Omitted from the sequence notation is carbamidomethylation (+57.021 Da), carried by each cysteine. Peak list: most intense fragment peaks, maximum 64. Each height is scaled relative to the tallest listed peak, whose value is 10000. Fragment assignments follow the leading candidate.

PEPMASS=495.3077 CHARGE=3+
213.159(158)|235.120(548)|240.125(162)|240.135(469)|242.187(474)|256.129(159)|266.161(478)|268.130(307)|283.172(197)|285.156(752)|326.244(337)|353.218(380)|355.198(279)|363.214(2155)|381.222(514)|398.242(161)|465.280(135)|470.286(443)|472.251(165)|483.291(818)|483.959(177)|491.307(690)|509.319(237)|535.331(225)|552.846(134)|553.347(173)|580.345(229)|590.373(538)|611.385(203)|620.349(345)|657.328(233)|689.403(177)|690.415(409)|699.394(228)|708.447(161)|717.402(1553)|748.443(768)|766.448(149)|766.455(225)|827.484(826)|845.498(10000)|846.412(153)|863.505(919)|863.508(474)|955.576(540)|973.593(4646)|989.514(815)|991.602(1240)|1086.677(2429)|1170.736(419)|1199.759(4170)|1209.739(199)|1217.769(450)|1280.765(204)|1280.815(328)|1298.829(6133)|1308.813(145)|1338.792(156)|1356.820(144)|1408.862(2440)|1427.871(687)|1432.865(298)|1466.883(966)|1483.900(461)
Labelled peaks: y9 (1086.677), b6 (611.385), b7 (748.443), y9-NH3(2+) (535.331), b4-NH3 (381.222), p (1483.900)
Sequences that fit:
* GLRARGHLVHVLR: 90%
Modified residues: none; Elemental formula: C65H114N26O14; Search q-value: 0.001; Protein: Glycosyltransferase (CXU22_09095, A0A2N8HDA6); Organism: Akkermansia muciniphila; Precursor neutral mass: 1482.901 Da

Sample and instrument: Origin (species): Akkermansia muciniphila ATCC BAA-835. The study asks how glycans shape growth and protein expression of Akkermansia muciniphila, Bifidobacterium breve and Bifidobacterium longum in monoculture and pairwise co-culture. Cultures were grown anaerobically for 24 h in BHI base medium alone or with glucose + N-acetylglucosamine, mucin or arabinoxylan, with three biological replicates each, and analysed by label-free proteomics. Sample details: strain: ATCC BAA-835; treatment: monoculture; medium: BHI base medium; material: cell pellet; time: 24 h. Digested with trypsin. The instrument used was timsTOF Pro.